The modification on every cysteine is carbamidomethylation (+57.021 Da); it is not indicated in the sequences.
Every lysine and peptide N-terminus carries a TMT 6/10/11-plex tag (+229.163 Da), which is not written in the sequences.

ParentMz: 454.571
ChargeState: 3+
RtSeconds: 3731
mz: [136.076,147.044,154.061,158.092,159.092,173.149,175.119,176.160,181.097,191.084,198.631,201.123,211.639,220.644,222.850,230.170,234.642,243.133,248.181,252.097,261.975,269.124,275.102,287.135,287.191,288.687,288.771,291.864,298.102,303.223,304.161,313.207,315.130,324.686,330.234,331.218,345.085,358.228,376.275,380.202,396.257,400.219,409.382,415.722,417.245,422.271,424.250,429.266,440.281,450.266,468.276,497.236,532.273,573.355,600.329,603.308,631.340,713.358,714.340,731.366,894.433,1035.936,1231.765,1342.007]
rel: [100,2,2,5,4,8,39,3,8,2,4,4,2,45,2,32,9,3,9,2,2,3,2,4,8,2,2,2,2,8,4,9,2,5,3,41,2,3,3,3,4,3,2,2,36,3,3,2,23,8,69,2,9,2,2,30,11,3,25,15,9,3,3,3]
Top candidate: THYQADIER, almost certain, 99%
Explained intensity: 74%; Protein's organism: Homo sapiens; Measured neutral mass: 1360.691 Da; Order taken from the database: none
Fragment annotation: y1+ (175.12), y2+ (304.16), y3+ (417.25), y4+ (532.27), y5+ (603.31), y6+ (731.37), y7+ (894.43), b1+ (331.22), b2+ (468.28), b2++ (234.64), b3+ (631.34), b4++ (380.20), b5++ (415.72), y1-NH3+ (158.09), y2-NH3+ (287.14), y3-NH3+ (400.22), y6-H2O+ (713.36), y6-NH3+ (714.34), b2-H2O+ (450.27), a1+ (303.22), a2+ (440.28), int. IE (243.13), int. QAD (315.13), imm(Y) (136.08), tag ion (230.17)

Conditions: Source organism: Homo sapiens. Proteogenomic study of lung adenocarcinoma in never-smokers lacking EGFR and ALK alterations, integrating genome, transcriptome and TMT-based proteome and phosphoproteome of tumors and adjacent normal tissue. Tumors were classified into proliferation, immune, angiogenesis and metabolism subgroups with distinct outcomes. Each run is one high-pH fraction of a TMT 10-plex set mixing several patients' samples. Sample details: material: lung tissue; clinical group: never-smoker lung adenocarcinoma without EGFR or ALK alteration; extract: tryptic peptides, high-pH reversed-phase fraction, global proteome; fraction: 12. Digest: trypsin. Instrument used: Q Exactive. Fragmentation used: HCD.